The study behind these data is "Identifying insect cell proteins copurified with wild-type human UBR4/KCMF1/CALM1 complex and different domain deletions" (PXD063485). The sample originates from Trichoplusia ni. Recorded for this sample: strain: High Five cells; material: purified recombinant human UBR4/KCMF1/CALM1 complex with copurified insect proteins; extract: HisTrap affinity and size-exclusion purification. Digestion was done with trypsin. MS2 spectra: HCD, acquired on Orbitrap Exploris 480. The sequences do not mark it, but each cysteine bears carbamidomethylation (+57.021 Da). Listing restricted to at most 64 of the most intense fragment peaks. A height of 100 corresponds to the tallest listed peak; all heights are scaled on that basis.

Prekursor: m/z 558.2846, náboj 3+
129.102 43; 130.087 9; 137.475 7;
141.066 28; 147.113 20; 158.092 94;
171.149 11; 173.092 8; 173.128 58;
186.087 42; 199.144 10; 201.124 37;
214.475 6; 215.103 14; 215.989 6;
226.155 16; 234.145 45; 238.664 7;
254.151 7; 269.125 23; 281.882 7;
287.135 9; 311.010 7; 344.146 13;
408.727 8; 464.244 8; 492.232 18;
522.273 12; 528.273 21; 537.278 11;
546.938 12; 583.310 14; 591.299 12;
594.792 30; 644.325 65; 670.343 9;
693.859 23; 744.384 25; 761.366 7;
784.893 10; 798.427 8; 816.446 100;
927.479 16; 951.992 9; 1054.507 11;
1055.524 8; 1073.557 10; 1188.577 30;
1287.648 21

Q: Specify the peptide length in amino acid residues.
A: The peptide has 15 residues.

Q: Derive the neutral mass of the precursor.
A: 1671.832 Da. Working: subtract the proton mass 1.00728 from the m/z, then multiply by 3.

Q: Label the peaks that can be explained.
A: 816.446 = y7, 158.092 = a2, 644.325 = y11++, 173.128 = int(TV-CO), 234.145 = y2, 129.102 = y1-H2O, 186.087 = b2, 201.124 = int(TV), 1188.577 = y10, 594.792 = y10++, 744.384 = y13++, 269.125 = b3-H2O, 693.859 = y12++, 1287.648 = y11, 528.273 = y9-H2O++, 147.113 = y1, 492.232 = y4, 226.155 = int(PK), 927.479 = y8-NH3, 215.103 = int(VD), 583.310 = int(PKVEE), 344.146 = int(VDE), 591.299 = y5, 537.278 = y9++, 171.149 = int(VV-CO), 199.144 = int(VV), 1073.557 = y9, 130.087 = y1-NH3, 287.135 = b3, 670.343 = int(PKVEES), 464.244 = y8-NH3++, 173.092 = y3-H2O++, 408.727 = y7++

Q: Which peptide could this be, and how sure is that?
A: {"NATVVDEQPKVEESK": 0.99}